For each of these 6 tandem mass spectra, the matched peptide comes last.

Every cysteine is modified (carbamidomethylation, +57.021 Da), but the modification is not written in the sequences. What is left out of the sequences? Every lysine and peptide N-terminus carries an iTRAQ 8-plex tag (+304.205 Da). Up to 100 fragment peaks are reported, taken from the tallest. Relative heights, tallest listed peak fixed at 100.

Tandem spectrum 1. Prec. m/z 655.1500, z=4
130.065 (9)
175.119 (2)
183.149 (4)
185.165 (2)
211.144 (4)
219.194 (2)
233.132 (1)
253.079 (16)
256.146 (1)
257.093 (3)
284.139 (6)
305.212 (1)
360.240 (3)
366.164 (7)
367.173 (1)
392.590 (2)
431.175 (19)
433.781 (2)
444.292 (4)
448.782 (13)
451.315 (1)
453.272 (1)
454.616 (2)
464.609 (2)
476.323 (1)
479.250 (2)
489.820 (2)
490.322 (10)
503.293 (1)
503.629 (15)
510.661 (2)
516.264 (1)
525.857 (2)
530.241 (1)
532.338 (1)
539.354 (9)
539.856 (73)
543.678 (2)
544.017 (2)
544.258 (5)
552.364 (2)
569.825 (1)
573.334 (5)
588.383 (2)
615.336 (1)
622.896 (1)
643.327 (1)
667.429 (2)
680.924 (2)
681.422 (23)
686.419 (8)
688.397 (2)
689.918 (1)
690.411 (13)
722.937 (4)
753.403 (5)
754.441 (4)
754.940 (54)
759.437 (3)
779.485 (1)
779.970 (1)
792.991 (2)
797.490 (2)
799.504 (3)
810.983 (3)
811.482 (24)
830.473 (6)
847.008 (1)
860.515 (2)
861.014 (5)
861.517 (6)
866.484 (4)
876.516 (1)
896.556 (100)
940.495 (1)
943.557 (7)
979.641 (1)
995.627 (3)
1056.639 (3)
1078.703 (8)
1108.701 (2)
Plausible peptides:
#1 EKIVPWM(ox)IVPLIQ(deam)GVLR at M+1, 90%
Source protein: Iron starvation induced protein (ISIP2A, B7FYL2)
Fragment matches:
y1: 175.12
int. PL-CO: 183.15
int. PL: 211.14
int. PW-CO: 256.15
int. PW: 284.14
intact tag: 305.21
int. PWM(ox): 431.18
b2++: 433.78
y4: 444.29
y8++: 448.78
int. PLIQ(deam): 453.27
b3++: 490.32
int. VPWM(ox): 530.24
b4++: 539.86
int. PWM(ox)I: 544.26
y5: 573.33
b5++: 588.38
int. PWM(ox)IV: 643.33
b6++: 681.42
y6: 686.42
b7++: 754.94
y7: 799.50
b8++: 811.48
b9++: 861.01
b9++ isotope: 861.52
y8: 896.56
b3: 979.64
y9: 995.63
b4: 1078.70
y10: 1108.70

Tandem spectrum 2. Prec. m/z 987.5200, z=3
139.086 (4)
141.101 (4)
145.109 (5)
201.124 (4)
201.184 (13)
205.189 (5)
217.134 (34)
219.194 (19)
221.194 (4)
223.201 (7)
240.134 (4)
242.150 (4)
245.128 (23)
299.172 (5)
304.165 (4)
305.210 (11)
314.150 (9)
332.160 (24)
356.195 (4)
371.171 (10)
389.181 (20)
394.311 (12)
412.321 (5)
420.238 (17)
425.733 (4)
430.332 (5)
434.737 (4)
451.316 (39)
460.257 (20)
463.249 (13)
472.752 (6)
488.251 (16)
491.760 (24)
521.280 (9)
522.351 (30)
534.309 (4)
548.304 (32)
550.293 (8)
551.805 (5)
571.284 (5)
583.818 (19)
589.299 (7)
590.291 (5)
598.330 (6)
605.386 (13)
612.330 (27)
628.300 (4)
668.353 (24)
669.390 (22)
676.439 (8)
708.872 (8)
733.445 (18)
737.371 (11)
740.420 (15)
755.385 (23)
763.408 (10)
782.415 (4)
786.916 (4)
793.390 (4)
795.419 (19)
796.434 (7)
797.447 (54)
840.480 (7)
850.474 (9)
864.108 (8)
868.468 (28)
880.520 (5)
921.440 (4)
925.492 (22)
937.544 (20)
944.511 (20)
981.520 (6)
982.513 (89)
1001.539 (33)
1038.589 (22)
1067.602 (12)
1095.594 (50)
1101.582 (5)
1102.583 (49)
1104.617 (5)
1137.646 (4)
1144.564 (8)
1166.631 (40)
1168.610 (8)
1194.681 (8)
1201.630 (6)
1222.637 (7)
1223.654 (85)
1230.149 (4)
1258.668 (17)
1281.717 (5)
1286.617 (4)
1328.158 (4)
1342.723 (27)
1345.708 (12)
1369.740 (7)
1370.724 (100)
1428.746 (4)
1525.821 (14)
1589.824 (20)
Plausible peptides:
#1 DTFSLGGLAGFPFSGVTGFGAM(ox)AK at M+1, 99%
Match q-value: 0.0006
Source protein: Limiting CO2-inducible protein B/C beta carbonyic anhydrase domain-containing protein (pt43233, A0A173LZ50)
Fragment matches:
int. SL: 201.12
int. FP-CO: 217.13
int. GLA: 242.15
int. FP: 245.13
int. GGLA: 299.17
intact tag: 305.21
int. PFS-H2O: 314.15
int. PFS: 332.16
int. PFSG: 389.18
b1: 420.24
y1: 451.32
int. PFSGV: 488.25
b2: 521.28
y2: 522.35
int. PFSGVT: 589.30
y3-CH4SO: 605.39
b3: 668.35
y3: 669.39
y5-CH4SO: 733.45
b4-H2O: 737.37
y4: 740.42
b4: 755.39
y13++: 795.42
y5: 797.45
b5: 868.47
y6-CH4SO: 880.52
b6: 925.49
y7-CH4SO: 937.54
y6: 944.51
p-NH3+++: 981.52
b7: 982.51
y7: 1001.54
y8-CH4SO: 1038.59
a8: 1067.60
b8: 1095.59
y8: 1102.58
y9-CH4SO: 1137.65
b9: 1166.63
y10-CH4SO: 1194.68
b10: 1223.65
y10: 1258.67
a11: 1342.72
y11: 1345.71
b11: 1370.72
y13-CH4SO: 1525.82
y13: 1589.82

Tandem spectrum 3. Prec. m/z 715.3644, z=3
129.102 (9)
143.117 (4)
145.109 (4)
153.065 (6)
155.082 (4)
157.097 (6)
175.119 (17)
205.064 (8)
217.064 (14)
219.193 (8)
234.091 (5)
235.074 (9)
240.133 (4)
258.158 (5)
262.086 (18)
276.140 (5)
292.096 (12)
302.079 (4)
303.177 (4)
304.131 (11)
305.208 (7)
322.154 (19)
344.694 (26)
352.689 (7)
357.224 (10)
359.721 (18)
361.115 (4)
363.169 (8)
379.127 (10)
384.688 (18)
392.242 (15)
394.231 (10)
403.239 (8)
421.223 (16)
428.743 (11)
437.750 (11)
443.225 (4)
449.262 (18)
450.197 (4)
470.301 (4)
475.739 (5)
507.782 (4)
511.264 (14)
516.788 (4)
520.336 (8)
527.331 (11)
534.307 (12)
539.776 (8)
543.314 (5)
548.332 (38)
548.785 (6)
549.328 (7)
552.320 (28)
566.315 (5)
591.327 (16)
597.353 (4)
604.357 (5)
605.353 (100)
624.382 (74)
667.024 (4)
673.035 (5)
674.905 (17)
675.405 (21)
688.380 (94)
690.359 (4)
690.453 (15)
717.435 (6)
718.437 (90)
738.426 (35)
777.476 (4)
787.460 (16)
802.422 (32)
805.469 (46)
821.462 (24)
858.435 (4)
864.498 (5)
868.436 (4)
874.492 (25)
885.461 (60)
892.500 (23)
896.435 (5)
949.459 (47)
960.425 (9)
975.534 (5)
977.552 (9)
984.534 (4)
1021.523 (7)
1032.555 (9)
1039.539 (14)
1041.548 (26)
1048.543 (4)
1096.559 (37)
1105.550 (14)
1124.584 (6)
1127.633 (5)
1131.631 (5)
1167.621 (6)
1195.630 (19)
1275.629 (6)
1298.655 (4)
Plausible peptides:
#1 SGVGISSMGVM(diox)NPGLVM(ox)R, 85%
#2 SGVGISSM(ox)GVMNPGLVM(diox)R, 5%
Positional isomers that this scan does not fully resolve.
Precursor error: -1.3 ppm
Source protein: V-type proton ATPase proteolipid subunit (PTTT1_LOCUS17940, A0A8J9SU57)
Fragment matches for the first candidate:
int. GV-CO: 129.10
y2-NH3++: 153.07
int. PG: 155.08
int. GV: 157.10
y1: 175.12
y2: 322.15
y6++: 344.69
y3-CH4SO: 357.22
b1: 392.24
y3: 421.22
b2: 449.26
a3: 520.34
y5-CH4SO: 527.33
y4: 534.31
b3: 548.33
y5: 591.33
b4: 605.35
y6-CH4SO: 624.38
y6: 688.38
b5: 718.44
y7-CH4SO: 738.43
a6: 777.48
b6-H2O: 787.46
y7: 802.42
b6: 805.47
b7-H2O: 874.49
b7: 892.50

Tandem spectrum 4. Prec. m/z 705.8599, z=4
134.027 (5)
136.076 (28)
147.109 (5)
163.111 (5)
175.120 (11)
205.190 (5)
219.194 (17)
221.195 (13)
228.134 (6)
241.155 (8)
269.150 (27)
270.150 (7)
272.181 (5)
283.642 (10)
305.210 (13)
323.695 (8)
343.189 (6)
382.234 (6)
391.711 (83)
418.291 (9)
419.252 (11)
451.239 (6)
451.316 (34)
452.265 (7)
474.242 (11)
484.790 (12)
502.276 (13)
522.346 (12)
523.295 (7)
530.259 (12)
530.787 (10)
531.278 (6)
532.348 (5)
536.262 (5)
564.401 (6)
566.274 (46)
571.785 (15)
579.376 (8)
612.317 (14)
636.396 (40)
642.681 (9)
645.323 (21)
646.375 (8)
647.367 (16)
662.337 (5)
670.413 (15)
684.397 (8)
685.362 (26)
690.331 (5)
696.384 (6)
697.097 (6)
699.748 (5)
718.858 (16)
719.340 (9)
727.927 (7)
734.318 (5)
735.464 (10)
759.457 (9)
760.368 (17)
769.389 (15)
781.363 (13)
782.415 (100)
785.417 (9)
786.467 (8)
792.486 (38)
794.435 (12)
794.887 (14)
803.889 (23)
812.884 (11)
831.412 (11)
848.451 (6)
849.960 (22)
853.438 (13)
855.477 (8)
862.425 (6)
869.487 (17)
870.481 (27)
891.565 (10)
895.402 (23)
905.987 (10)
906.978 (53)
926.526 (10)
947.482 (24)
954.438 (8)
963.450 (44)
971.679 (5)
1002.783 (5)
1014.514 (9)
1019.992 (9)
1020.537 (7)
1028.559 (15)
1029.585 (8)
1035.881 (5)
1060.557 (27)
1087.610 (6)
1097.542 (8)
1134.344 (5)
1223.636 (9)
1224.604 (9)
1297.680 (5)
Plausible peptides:
#1 AESEHGVQFFTSVSDLPPVQEGR, 90%
Precursor error: +2.6 ppm
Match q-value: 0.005
Source protein: Gfo/Idh/MocA-like oxidoreductase N-terminal domain-containing protein (PHATRDRAFT_44510, B7FUC9)
Fragment matches:
y1: 175.12
intact tag: 305.21
y6++: 343.19
y7++: 391.71
b8++: 571.79
b9++: 645.32
y6: 685.36
b10++: 718.86
b11-H2O++: 760.37
b11++: 769.39
y7: 782.42
b12-H2O++: 803.89
b12++: 812.88
y15-NH3++: 831.41
b13-H2O++: 853.44
b13++: 862.43
b15++: 963.45
b7: 1014.51
b16++: 1019.99
y10: 1097.54
Probably co-isolated: GGLDFLKDDENINSQPFM(ox)R (4+), giving b2 419.25, y4 566.27, b4 647.37, y6 781.36, b5 794.44, y7 895.40

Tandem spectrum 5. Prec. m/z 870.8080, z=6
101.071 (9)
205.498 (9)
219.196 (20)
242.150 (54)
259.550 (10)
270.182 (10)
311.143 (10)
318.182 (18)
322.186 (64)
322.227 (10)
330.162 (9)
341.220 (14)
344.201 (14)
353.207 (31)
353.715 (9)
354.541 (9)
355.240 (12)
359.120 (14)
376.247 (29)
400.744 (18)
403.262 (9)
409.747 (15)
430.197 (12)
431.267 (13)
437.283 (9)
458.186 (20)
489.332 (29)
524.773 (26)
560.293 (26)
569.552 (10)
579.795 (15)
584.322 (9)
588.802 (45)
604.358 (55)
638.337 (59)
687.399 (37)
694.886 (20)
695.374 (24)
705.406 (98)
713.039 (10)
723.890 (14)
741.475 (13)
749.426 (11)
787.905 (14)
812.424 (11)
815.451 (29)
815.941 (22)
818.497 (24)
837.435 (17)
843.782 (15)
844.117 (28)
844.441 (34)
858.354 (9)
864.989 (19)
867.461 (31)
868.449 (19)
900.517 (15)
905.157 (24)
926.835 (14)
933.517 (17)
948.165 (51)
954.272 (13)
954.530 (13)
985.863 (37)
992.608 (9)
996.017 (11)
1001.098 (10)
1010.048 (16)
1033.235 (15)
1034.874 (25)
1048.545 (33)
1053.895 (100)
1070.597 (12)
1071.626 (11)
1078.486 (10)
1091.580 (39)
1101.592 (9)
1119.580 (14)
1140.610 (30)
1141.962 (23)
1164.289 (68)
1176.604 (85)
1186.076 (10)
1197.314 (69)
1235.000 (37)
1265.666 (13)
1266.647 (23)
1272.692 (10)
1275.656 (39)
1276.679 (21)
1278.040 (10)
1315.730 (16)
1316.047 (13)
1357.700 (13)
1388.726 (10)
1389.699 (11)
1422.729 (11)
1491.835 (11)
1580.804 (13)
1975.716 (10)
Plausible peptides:
#1 ALDTIN(deam)DAGVLQIVAFIGFLELAFM(ox)KEVEGKSEFVGDFR at M+1, 90%
Source protein: Protein fucoxanthin chlorophyll a/c protein (PTTT1_LOCUS50574, A0A8J9X892)
Fragment matches:
imm. Q: 101.07
int. LQ: 242.15
int. GVL: 270.18
int. VAF: 318.18
y2: 322.19
int. LDT: 330.16
int. VLQ: 341.22
int. N(deam)DAG: 359.12
b1: 376.25
int. IVAF: 431.27
b2: 489.33
b3: 604.36
b4-H2O: 687.40
y9++: 694.89
b4: 705.41
y11++: 787.91
b5: 818.50
y12++: 837.44
y16+++: 843.78
y16+++ isotope: 844.12
y17+++: 867.46
y18+++: 905.16
b6: 933.52
y19+++: 948.17
y20+++: 985.86
y21+++: 1034.87
b7: 1048.55
y22+++: 1053.90
y23+++: 1091.58
b8: 1119.58
y24+++: 1140.61
y25+++: 1164.29
b9: 1176.60
y26+++: 1197.31
y27+++: 1235.00
b10: 1275.66
y9: 1388.73

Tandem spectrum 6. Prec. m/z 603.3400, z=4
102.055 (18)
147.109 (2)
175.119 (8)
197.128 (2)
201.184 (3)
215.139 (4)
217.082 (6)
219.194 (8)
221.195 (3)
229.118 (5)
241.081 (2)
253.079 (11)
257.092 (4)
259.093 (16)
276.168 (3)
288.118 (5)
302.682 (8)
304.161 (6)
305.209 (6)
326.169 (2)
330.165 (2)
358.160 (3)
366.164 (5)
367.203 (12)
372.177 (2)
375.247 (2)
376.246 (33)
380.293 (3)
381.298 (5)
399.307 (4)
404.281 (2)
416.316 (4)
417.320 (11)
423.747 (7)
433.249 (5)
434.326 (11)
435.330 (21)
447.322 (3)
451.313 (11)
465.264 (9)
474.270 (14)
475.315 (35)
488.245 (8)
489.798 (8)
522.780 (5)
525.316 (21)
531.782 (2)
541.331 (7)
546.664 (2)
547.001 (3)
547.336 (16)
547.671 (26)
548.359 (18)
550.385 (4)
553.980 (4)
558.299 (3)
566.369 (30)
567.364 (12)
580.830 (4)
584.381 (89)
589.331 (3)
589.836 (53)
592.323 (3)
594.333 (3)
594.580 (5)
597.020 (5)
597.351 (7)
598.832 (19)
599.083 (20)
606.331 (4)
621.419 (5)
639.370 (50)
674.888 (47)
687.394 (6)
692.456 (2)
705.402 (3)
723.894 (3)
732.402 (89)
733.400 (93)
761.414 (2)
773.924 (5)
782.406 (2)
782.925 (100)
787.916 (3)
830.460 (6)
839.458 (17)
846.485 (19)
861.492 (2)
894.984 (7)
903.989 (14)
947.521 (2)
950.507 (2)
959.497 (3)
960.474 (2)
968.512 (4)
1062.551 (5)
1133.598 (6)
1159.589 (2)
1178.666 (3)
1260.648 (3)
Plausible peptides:
#1 AVQ(deam)ELTDAVEALKEER, 99%
Precursor error: +4.0 ppm
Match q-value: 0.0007
Source protein: Lipoprotein, type 6 (PHATRDRAFT_54971, B7G935)
Fragment matches:
imm. E: 102.06
y1: 175.12
int. LT-H2O: 197.13
int. LT: 215.14
int. TD: 217.08
int. VQ(deam): 229.12
int. Q(deam)E-H2O: 241.08
int. Q(deam)E: 259.09
int. TDA: 288.12
y2: 304.16
intact tag: 305.21
int. LTD: 330.17
int. VQ(deam)E: 358.16
int. Q(deam)EL: 372.18
b1: 376.25
y4++: 433.25
a2: 447.32
b2: 475.32
y5++: 489.80
y6++: 525.32
y7-H2O++: 580.83
y7++: 589.84
p-H2O++++: 598.83
p-NH3++++: 599.08
y8++: 639.37
y9++: 674.89
a4: 705.40
y10-NH3++: 723.89
y10++: 732.40
b4: 733.40
y11-H2O++: 773.92
y11++: 782.93
y12-H2O++: 830.46
y12++: 839.46
b5: 846.49
y13-H2O++: 894.98
y13++: 903.99
b6: 947.52
y14-H2O++: 959.50
y14++: 968.51
b7: 1062.55
b8: 1133.60
y7: 1178.67

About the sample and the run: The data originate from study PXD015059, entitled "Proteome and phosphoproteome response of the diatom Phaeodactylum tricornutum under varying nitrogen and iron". Taxon: Phaeodactylum tricornutum. Digest: trypsin. Measurements were performed with LTQ Orbitrap Velos as the instrument.